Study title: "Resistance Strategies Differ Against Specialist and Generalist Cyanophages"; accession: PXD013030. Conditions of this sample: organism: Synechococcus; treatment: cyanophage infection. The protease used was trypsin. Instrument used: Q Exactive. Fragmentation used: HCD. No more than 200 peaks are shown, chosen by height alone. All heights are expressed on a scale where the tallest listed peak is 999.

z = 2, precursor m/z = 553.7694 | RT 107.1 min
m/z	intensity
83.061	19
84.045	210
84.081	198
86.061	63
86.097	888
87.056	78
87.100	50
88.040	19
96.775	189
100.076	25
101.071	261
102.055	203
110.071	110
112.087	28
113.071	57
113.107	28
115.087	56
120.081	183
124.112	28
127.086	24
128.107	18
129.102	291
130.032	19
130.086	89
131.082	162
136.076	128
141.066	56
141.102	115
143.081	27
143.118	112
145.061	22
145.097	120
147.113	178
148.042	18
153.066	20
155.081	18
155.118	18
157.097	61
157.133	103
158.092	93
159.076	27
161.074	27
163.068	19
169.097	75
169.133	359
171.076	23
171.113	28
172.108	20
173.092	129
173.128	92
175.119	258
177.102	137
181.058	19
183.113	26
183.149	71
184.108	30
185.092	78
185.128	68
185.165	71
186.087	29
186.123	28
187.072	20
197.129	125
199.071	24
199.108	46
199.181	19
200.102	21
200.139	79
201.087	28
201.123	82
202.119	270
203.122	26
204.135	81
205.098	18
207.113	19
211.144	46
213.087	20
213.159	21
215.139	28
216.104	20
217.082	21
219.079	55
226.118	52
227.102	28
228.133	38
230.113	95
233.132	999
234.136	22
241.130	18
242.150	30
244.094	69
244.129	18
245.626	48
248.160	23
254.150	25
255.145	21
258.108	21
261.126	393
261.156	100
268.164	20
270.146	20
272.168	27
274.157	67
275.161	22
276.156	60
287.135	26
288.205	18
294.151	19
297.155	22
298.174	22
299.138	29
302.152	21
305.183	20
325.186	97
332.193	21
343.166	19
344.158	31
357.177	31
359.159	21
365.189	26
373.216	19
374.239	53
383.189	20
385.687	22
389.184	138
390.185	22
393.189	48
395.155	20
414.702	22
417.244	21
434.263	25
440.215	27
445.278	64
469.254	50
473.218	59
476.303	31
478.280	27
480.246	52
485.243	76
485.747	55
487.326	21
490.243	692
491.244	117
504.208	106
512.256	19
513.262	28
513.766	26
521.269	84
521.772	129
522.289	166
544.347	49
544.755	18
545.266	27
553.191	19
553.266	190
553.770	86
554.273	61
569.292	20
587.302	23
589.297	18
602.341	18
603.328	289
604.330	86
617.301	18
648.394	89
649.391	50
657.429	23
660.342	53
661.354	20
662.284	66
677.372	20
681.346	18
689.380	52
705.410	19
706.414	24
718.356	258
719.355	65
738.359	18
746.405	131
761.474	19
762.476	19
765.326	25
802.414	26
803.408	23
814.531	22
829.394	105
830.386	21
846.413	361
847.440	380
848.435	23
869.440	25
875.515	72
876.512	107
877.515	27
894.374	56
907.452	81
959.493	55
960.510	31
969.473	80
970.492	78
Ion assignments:
175.119 y1 +R
393.189 y3 +SM
490.243 y4 +P
245.626 y4^2+
603.328 y5 +I
718.356 y6 +D
846.413 y7 +Q
959.493 y8 +L
261.126 b2 +M[Oxidation]L
389.184 b3 +Q
504.208 b4 +D
617.301 b5 +I
158.092 y1-17
473.218 y4-17
414.702 y7-18^2+
197.129 b2-64
325.186 b3-64
440.215 b4-64
233.132 a2
589.297 a5
521.772 p-64^2+
553.770 p^2+
298.174 IPS internal
357.177 LQD internal
84.045 imm Q-17
86.097 imm L/I
88.040 imm D
101.071 imm Q
112.087 imm R-17
87.100 imm L/I 13C
234.136 a2 13C
390.185 b3 13C
491.244 y4 13C
554.273 p^2+ 13C
604.330 y5 13C
719.355 y6 13C
Interpretation: M[Oxidation]LQDIPSMR
Match confidence: secure, 99%
Theoretical neutral mass: 1105.5260 Da
Mass error: -1.6 ppm
Matched intensity: 40%
Bond coverage: 7 of 8
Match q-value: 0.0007
Measured neutral mass: 1105.524 Da
Order not fixed by the main ion series: S7-M8